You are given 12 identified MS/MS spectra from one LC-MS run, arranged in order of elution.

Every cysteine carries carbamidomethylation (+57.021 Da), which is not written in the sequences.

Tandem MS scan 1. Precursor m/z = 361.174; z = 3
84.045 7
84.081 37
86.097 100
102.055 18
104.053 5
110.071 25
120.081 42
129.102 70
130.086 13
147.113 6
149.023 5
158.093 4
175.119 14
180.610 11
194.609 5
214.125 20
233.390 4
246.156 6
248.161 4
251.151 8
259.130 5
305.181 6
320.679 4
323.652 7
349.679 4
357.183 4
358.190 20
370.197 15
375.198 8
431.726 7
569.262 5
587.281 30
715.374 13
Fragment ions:
* 147.113 = y1 +K
* 248.161 = y2 +T
* 305.181 = y3 +G
* 251.151 = b2 +HL
* 194.609 = b3 2+ +H
* 259.130 = b4 2+ +E
* 323.652 = b5 2+ +E
* 129.102 = y1-H2O
* 130.086 = y1-NH3
* 370.197 = b3-H2O
* 84.045 = E-H2O immonium
* 84.081 = K-NH3 immonium
* 86.097 = L/I immonium
* 102.055 = E immonium
* 104.053 = M immonium
* 110.071 = H immonium
Proposed sequence: HLHEEMGTK (confidence 0.99)

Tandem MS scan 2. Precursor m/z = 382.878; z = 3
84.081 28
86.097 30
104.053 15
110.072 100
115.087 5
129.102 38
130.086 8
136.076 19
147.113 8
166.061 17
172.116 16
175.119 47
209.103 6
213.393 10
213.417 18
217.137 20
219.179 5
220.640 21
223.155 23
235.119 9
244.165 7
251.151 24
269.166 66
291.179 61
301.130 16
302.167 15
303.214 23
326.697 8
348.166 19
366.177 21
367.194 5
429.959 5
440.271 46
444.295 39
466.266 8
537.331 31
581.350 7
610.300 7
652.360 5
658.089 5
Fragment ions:
* 175.119 = y1 +R
* 303.214 = y2 +K
* 440.271 = y3 +H
* 220.640 = y3 2+
* 537.331 = y4 +P
* 269.166 = y4 2+
* 652.360 = y5 +D
* 610.300 = b5
* 217.137 = a2
* 223.155 = int(LH-CO)
* 235.119 = int(PH)
* 251.151 = int(LH)
* 366.177 = int(HID)
* 84.081 = K-NH3 immonium
* 86.097 = L/I immonium
* 104.053 = M immonium
* 110.072 = H immonium
Proposed sequence: MLHIDPHKR (confidence 0.98)

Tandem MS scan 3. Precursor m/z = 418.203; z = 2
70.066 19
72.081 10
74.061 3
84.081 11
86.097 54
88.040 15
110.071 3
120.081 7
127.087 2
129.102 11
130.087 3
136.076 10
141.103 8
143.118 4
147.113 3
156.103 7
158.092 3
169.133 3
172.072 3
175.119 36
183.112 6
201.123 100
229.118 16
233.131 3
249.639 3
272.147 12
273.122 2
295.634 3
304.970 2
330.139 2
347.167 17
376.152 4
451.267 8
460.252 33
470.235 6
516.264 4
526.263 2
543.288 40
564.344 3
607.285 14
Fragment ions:
* 175.119 = y1 +R
* 347.167 = y3 +GD
* 460.252 = y4 +L
* 607.285 = y5 +M[+15.9949]
* 229.118 = b2 +DI
* 376.152 = b3 +M[+15.9949]
* 158.092 = y1-NH3
* 273.122 = y2-NH3
* 330.139 = y3-NH3
* 543.288 = y5-CH4SO
* 295.634 = y5-NH3 2+
* 88.040 = a1
* 201.123 = a2
* 86.097 = L/I immonium
Proposed sequence: DIM[+15.9949]LGDR (confidence 0.95)

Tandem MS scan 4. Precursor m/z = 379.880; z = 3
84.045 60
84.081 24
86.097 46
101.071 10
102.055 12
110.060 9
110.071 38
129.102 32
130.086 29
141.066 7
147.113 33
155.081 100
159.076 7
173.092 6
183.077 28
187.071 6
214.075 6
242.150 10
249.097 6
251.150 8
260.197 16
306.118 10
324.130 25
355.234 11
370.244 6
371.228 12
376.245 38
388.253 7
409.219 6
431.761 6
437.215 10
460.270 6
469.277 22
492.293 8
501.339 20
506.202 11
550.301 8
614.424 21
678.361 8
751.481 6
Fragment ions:
* 147.113 = y1 +K
* 260.197 = y2 +I
* 388.253 = y3 +Q
* 501.339 = y4 +L
* 614.424 = y5 +L
* 751.481 = y6 +H
* 376.245 = y6 2+
* 469.277 = y8 2+ +GE
* 129.102 = y1-H2O
* 130.086 = y1-NH3
* 370.244 = y3-H2O
* 371.228 = y3-NH3
* 431.761 = y7-H2O 2+
* 460.270 = y8-H2O 2+
* 183.077 = b2-H2O
* 506.202 = b5-H2O
* 102.055 = a1
* 173.092 = a2
* 159.076 = int(GE-CO)
* 187.071 = int(GE)
* 242.150 = int(LQ)
* 251.150 = int(HL)
* 306.118 = int(GEH-H2O)
* 324.130 = int(GEH)
* 355.234 = int(LLQ)
* 437.215 = int(GEHL)
* 492.293 = int(HLLQ)
* 84.045 = E-H2O immonium
* 84.081 = K-NH3 immonium
* 86.097 = L/I immonium
* 101.071 = Q immonium
* 110.071 = H immonium
Proposed sequence: EAGEHLLQIK (confidence 0.99)

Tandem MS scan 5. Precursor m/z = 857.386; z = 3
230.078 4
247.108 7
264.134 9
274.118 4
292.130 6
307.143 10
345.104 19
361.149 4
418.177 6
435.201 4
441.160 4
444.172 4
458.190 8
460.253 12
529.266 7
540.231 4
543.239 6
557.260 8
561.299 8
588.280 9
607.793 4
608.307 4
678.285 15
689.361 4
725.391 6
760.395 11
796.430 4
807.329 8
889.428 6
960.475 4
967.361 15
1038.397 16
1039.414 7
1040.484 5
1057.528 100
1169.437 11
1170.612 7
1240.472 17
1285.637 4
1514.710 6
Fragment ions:
* 307.143 = y2 +CK
* 435.201 = y3 +Q
* 678.285 = y6 +GGE
* 807.329 = y7 +E
* 967.361 = y8 +C
* 1038.397 = y9 +A
* 1169.437 = y10 +M
* 1240.472 = y11 +A
* 292.130 = b2 +QY
* 418.177 = y3-NH3
* 274.118 = b2-H2O
* 361.149 = b3-H2O
* 588.280 = b5-H2O
* 607.793 = b11-NH3 2+
* 264.134 = a2
Proposed sequence: QYSINPNKANTVAMACEGGEQCK (confidence 0.90)

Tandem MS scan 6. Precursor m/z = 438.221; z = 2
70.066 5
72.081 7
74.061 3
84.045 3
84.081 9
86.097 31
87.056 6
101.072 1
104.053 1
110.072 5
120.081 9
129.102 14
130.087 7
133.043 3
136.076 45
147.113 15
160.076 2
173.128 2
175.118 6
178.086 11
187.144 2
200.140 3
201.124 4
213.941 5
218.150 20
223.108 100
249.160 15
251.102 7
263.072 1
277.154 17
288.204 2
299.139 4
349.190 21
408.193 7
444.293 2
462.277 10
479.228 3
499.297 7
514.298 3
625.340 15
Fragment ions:
* 147.113 = y1 +K
* 218.150 = y2 +A
* 349.190 = y3 +M
* 462.277 = y4 +I
* 625.340 = y5 +Y
* 251.102 = b2 +SY
* 129.102 = y1-H2O
* 130.087 = y1-NH3
* 200.140 = y2-H2O
* 201.124 = y2-NH3
* 223.108 = a2
* 249.160 = int(YI-CO)
* 277.154 = int(YI)
* 408.193 = int(YIM)
* 84.081 = K-NH3 immonium
* 86.097 = L/I immonium
* 104.053 = M immonium
* 136.076 = Y immonium
Proposed sequence: SYYIMAK (confidence 0.99)

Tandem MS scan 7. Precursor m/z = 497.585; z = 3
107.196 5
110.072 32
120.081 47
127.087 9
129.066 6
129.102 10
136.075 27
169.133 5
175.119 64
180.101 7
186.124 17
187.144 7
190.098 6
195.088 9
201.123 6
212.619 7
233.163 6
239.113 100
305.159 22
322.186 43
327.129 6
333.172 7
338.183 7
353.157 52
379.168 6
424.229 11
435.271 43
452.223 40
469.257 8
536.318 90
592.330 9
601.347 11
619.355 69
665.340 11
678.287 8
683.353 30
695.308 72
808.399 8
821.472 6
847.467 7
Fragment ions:
* 175.119 = y1 +R
* 322.186 = y2 +F
* 435.271 = y3 +L
* 536.318 = y4 +T
* 683.353 = y5 +M[+15.9949]
* 239.113 = b2 +TH
* 353.157 = b3 +N
* 452.223 = b4 +V
* 695.308 = b6 +QD
* 808.399 = b7 +L
* 305.159 = y2-NH3
* 619.355 = y5-CH4SO
* 665.340 = y5-H2O
* 333.172 = y5-H2O 2+
* 847.467 = y7-CH4SO
* 678.287 = b6-NH3
* 424.229 = a4
* 110.072 = H immonium
* 120.081 = F immonium
Proposed sequence: THNVQDLM[+15.9949]TLFR (confidence 0.99)

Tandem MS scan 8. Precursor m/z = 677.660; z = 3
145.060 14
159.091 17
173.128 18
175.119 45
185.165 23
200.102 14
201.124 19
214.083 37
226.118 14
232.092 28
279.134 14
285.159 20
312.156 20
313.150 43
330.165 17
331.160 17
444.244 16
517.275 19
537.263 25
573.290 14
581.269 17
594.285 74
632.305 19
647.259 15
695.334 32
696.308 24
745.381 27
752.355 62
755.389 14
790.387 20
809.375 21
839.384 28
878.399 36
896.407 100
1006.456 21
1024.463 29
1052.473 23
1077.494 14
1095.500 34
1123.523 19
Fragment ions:
* 175.119 = y1 +R
* 537.263 = y5
* 594.285 = y6 +G
* 695.334 = y7 +T
* 752.355 = y8 +G
* 839.384 = y9 +S
* 896.407 = y10 +G
* 1024.463 = y11 +Q
* 1095.500 = y12 +A
* 145.060 = b2 +SG
* 232.092 = b3 +S
* 331.160 = b4 +V
* 444.244 = b5 +I
* 573.290 = b6 +E
* 878.399 = y10-H2O
* 1006.456 = y11-H2O
* 1077.494 = y12-H2O
* 214.083 = b3-H2O
* 313.150 = b4-H2O
* 755.389 = b8-H2O
* 173.128 = int(SL-CO)
* 200.102 = int(AQ)
* 201.124 = int(SL)
* 312.156 = int(IES-H2O)
* 330.165 = int(IES)
Proposed sequence: SGSVIESLYAQGSGTGSSSTR (confidence 0.99)
Likely interfering peptide: RYPGGSTAFDAVIDGTTM[+15.9949]R, charge 3, m/z 677.66; its peaks: y5 581.269, b8 790.387, b10 1052.473, b11 1123.523

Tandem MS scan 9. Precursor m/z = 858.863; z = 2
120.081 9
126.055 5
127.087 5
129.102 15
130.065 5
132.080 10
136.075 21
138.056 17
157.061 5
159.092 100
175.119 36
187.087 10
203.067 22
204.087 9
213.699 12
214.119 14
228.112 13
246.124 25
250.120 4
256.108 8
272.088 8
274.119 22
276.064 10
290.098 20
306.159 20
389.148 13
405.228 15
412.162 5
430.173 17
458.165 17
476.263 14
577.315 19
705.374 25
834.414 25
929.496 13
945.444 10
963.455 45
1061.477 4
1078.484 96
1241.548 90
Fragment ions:
* 175.119 = y1 +R
* 306.159 = y2 +M
* 405.228 = y3 +V
* 476.263 = y4 +A
* 577.315 = y5 +T
* 705.374 = y6 +Q
* 834.414 = y7 +E
* 963.455 = y8 +E
* 1078.484 = y9 +D
* 1241.548 = y10 +Y
* 203.067 = b2 +SD
* 290.098 = b3 +S
* 945.444 = y8-H2O
* 272.088 = b3-H2O
* 458.165 = b4-H2O
* 246.124 = int(SW-CO)
* 256.108 = int(SW-H2O)
* 274.119 = int(SW)
* 389.148 = int(DSW)
* 136.075 = Y immonium
* 159.092 = W immonium
Proposed sequence: SDSWYDEEQTAVMR (confidence 0.99)

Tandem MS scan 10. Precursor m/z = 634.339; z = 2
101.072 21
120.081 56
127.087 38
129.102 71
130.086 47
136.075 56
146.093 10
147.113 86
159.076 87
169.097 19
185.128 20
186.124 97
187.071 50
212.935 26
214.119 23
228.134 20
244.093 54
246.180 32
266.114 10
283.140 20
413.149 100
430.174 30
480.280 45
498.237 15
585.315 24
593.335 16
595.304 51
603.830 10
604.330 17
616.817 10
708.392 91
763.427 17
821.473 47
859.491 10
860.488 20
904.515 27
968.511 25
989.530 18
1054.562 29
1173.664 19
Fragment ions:
* 147.113 = y1 +K
* 763.427 = y6
* 1054.562 = y8 +YQ
* 214.119 = b2 +NV
* 129.102 = y1-H2O
* 130.086 = y1-NH3
* 186.124 = a2
* 101.072 = Q immonium
* 120.081 = F immonium
* 136.075 = Y immonium
Proposed sequence: NVYQFQEVLK (confidence 0.90)

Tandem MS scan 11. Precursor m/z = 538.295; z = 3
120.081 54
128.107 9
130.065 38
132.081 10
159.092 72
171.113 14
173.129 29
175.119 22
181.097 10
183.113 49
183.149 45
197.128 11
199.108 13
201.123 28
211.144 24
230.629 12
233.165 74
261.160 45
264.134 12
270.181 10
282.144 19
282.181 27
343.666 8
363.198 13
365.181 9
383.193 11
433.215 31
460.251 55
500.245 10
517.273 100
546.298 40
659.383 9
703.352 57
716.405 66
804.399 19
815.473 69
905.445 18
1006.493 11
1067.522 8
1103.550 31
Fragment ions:
* 175.119 = y1 +R
* 363.198 = y3 +ST
* 460.251 = y4 +P
* 230.629 = y4 2+
* 517.273 = y5 +G
* 703.352 = y6 +W
* 804.399 = y7 +T
* 905.445 = y8 +T
* 1006.493 = y9 +T
* 1103.550 = y10 +P
* 201.123 = b2 +VT
* 500.245 = y5-NH3
* 343.666 = y6-NH3 2+
* 183.113 = b2-H2O
* 282.181 = b3-H2O
* 173.129 = a2
* 171.113 = int(PT-CO)
* 181.097 = int(PT-H2O)
* 183.149 = int(PL-CO)
* 197.128 = int(VP)
* 199.108 = int(PT)
* 211.144 = int(PL)
* 159.092 = W immonium
Proposed sequence: VTVPLPTTTWGPSTR (confidence 0.99)
Likely interfering peptide: FLVGILGSNR, charge 2, m/z 538.32; its peaks: b2 261.160, y4 433.215, y5 546.298, y6 659.383, y7 716.405, y8 815.473

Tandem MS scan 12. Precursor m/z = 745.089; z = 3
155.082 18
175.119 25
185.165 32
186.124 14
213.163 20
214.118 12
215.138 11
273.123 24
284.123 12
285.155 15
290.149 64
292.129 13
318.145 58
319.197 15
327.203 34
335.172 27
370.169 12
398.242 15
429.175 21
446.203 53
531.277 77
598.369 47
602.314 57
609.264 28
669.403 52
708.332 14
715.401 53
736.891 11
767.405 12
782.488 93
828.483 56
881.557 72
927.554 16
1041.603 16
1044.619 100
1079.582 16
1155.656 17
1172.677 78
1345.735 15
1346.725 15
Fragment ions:
* 319.197 = y3 +ATK
* 531.277 = y5 +PD
* 602.314 = y6 +A
* 715.401 = y7 +I
* 828.483 = y8 +I
* 927.554 = y9 +V
* 1041.603 = y10 +N
* 213.163 = b2 +IV
* 327.203 = b3 +N
* 398.242 = b4 +A
* 767.405 = b8
* 1079.582 = b12
* 185.165 = a2
* 214.118 = int(GVG)
* 284.123 = int(APD)
* 285.155 = int(VNA)
Proposed sequence: IVNAPSNAVGVGINVIIAPDATK (confidence 0.99)

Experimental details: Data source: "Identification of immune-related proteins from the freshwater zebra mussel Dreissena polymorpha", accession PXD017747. The sample was prepared from Dreissena polymorpha. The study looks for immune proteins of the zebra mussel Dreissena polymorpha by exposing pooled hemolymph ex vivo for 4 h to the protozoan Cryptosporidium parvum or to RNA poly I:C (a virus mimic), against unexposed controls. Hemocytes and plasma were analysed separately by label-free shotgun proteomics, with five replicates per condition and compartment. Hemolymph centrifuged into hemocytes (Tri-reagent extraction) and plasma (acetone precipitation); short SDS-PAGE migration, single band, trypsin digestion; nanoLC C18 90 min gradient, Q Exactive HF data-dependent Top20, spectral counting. Cleavage enzyme: trypsin. The experiment used Q Exactive HF as its mass spectrometer.